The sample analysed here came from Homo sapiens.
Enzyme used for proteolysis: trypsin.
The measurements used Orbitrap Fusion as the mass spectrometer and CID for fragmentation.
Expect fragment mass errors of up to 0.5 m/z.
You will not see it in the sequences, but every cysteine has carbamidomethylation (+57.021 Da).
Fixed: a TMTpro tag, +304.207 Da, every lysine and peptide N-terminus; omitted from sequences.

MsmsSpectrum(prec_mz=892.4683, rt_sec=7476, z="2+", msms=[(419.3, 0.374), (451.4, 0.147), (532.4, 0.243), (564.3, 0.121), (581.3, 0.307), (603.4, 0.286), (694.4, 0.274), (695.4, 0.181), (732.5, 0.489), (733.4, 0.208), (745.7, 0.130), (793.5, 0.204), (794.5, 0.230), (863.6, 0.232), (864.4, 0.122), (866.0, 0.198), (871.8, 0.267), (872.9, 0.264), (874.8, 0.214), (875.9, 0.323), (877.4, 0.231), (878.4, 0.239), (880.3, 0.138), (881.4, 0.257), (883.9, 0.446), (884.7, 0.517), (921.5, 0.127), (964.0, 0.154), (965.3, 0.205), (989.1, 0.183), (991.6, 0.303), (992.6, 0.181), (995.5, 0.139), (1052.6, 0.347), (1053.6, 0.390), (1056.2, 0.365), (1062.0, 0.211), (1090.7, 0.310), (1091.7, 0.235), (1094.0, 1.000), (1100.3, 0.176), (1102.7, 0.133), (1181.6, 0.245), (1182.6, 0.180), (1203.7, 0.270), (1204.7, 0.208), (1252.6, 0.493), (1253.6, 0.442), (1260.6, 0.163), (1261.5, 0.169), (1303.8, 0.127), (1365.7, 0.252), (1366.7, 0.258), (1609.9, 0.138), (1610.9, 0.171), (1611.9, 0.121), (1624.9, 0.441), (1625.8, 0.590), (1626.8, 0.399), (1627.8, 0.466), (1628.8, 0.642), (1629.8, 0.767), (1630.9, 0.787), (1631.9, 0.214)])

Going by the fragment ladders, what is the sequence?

The precursor at m/z 892.4683 with charge 2+ has a neutral mass of 1782.922 Da.

y ladder as read from the C-terminus, with water plus a proton (19.018) as the base:
y(n) 581.3: +562.3 = an unread stretch
y(n) 694.4: +113.1 = L/I
y(n) 793.5: +99.1 = V
y(n) 921.5: +128.0 = Q
y(n) 1052.6: +131.1 = M
y(n) 1181.6: +129.0 = E
y(n) 1252.6: +71.0 = A
y(n) 1365.7: +113.1 = L/I
Step from the last y ion to MH+: 418.2 = N with the terminal +304.21

The b ions, taken from the N-terminus, build up from a proton (1.007):
b1 419.3: +418.3 = N with the terminal +304.21
b2 532.4: +113.1 = L/I
b3 603.4: +71.0 = A
b4 732.5: +129.1 = E
b5 863.6: +131.1 = M
b6 991.6: +128.0 = Q
b7 1090.7: +99.1 = V
b8 1203.7: +113.0 = L/I
b9 1260.6: +56.9 = G
b(n) 1609.9: +349.3 = possibly W + Y
Subtract the last b ion from the whole peptide (MH+, less water): 156.0 = R

From these steps alone: NLAEMQVLG[349.3 Da]R. Read L as L or I.

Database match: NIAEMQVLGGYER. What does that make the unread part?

The gap of 349.3 is GYE, calculated 349.127.
Peptide mass: 1782.926 Da (calculated).

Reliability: confident
Assignments:
  419.3 b1+
  532.4 b2+
  564.3 y5-NH3+
  581.3 y5+
  603.4 b3+
  694.4 y6+
  732.5 b4+
  733.4 b4+ isotope
  793.5 y7+
  863.6 b5+
  864.4 b5+ isotope
  883.9 p-H2O++
  921.5 y8+
  991.6 b6+
  992.6 b6+ isotope
  1052.6 y9+
  1090.7 b7+
  1091.7 b7+ isotope
  1181.6 y10+
  1182.6 y10+ isotope
  1203.7 b8+
  1204.7 b8+ isotope
  1252.6 y11+
  1253.6 y11+ isotope
  1260.6 b9+
  1365.7 y12+
  1366.7 y12+ isotope
  1609.9 b12+
  1610.9 b12+ isotope